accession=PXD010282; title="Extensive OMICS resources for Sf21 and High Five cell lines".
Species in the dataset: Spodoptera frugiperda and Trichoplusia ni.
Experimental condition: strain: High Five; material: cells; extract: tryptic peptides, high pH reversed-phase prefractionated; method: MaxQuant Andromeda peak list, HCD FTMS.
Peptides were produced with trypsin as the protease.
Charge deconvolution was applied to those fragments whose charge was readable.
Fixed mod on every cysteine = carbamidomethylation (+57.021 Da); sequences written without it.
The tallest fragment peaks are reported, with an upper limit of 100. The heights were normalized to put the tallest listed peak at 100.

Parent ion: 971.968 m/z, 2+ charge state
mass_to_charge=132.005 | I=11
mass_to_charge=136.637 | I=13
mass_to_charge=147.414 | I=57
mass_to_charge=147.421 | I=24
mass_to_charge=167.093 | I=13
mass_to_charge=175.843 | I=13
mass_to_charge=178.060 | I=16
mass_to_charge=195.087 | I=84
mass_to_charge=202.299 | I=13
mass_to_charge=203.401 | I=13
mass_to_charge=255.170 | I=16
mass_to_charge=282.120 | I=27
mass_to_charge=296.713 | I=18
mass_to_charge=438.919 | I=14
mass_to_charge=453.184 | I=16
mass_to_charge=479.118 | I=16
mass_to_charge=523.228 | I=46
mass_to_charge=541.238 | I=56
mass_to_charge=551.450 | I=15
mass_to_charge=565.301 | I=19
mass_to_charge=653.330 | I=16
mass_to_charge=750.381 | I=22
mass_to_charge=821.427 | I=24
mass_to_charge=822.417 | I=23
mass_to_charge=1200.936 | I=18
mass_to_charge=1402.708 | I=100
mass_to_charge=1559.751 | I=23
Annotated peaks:
ion	m/z
y5	565.301
y7 +GQ	750.381
y8 +A	821.427
y12++	653.330
y13 +P	1402.708
b2 +GH	195.087
b3 +S	282.120
b6 +STA	541.238
y16-H2O++	822.417
b6-H2O	523.228
a2	167.093
Top hit: GHSSTAPQDLQAGQSVTMK
ID confidence: very likely
Other possibilities: -
Modified residues: none; Formula: C79H131N25O30S; Calculated monoisotopic mass: 1941.9214 Da; Share of listed intensity explained: 59%; Neutral mass: 1941.921 Da